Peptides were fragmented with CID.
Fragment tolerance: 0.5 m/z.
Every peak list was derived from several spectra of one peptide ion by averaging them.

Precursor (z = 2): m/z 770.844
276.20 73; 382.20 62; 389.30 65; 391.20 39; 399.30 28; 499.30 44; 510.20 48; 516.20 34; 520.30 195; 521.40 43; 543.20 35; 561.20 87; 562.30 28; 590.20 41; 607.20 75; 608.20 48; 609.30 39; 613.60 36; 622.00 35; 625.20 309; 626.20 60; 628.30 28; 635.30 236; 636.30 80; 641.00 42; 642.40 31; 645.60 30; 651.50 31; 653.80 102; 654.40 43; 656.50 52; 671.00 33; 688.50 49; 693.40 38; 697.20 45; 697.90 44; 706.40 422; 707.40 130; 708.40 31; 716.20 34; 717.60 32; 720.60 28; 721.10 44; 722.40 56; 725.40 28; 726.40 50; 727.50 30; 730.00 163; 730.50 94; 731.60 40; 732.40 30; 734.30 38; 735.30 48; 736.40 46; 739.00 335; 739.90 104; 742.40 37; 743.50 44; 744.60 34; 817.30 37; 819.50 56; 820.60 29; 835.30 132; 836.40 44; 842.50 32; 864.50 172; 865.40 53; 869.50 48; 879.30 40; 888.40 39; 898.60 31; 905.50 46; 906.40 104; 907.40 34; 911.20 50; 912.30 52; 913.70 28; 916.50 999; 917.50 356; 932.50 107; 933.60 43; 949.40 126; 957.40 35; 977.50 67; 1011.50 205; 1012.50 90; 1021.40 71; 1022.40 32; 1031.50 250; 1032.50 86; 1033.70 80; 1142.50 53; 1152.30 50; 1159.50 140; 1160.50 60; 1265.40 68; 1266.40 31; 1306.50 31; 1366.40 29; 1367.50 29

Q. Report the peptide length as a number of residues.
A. 13 residues.

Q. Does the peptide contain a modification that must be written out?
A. Yes, the peptide is modified: oxidation on M1 and oxidation on M3.

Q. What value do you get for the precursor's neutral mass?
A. 1539.673 Da, calculated as (m/z − 1.00728) × 2.

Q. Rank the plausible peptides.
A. M[Oxidation]SM[Oxidation]QDPIADMLTR (99%)

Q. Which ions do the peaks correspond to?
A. {"916.50": "y8", "706.40": "y6", "917.50": "y8 isotope", "625.20": "b5", "1031.50": "y9", "635.30": "y5", "520.30": "y4", "1159.50": "y10", "835.30": "b7", "707.40": "y6 isotope", "906.40": "b8", "653.80": "y11²⁺", "1032.50": "y9 isotope", "636.30": "y5 isotope", "607.20": "b5-H2O", "276.20": "y2", "1021.40": "b9", "389.30": "y3", "382.20": "b3", "626.20": "b5 isotope", "1160.50": "y10 isotope", "819.50": "y7", "722.40": "b6", "510.20": "b4", "836.40": "b7 isotope", "521.40": "y4 isotope", "888.40": "b8-H2O", "817.30": "b7-H2O", "907.40": "b8 isotope", "1022.40": "b9 isotope", "820.60": "y7 isotope"}